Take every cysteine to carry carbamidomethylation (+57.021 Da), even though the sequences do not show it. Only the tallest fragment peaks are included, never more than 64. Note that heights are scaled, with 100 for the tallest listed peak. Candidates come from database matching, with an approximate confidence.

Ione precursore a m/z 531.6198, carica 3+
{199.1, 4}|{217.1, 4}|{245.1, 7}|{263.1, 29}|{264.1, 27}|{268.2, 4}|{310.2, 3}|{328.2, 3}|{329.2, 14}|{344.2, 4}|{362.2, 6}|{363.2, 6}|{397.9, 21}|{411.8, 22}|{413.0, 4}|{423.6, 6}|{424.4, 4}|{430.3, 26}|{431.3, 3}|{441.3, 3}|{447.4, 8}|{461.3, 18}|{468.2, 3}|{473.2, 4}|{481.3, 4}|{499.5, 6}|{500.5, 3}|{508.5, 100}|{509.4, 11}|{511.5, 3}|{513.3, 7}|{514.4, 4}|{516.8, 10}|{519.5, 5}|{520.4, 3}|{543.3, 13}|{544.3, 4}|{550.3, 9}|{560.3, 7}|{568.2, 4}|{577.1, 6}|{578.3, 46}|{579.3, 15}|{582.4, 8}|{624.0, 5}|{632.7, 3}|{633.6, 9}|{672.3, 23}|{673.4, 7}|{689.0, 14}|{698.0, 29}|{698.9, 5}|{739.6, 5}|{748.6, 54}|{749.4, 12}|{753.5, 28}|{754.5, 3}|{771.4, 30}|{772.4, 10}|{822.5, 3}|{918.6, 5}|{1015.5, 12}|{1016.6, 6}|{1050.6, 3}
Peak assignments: 329.2 y3 | 430.3 y4 | 543.3 y5 | 672.3 y6 | 771.4 y7 | 918.6 y8 | 1015.5 y9 | 508.5 y9 2+ | 633.6 y11 2+ | 698.0 y12 2+ | 748.6 y13 2+ | 199.1 b2 | 328.2 b3 | 441.3 b4 | 578.3 b5 | 822.5 b7 | 411.8 b7 2+ | 461.3 b8 2+ | 1050.6 b9 | 582.4 b10 2+ | 689.0 y12-H2O 2+ | 310.2 b3-H2O | 560.3 b5-H2O | 516.8 b9-H2O 2+ | 550.3 a5 | 431.3 y4 13C | 544.3 y5 13C | 579.3 b5 13C | 673.4 y6 13C | 772.4 y7 13C | 1016.6 y9 13C
Rank 1: PTELHPFVELTGPR
Confidence: secure, 99%
Lower-ranked matches: nothing close
Chemical formula: C73H113N19O21
Theoretical neutral mass: 1591.8358 Da
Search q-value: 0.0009
Organism: Mycobacterium tuberculosis

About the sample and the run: This one is from Mycobacterium tuberculosis variant bovis BCG. Recorded for this sample: strain: BCG; material: membrane vesicles; extract: SDS-PAGE in-gel tryptic digest. Cleaved with trypsin. The spectra were recorded on LTQ Orbitrap Velos Pro. MS2 resolution: low (0.5 m/z tolerance).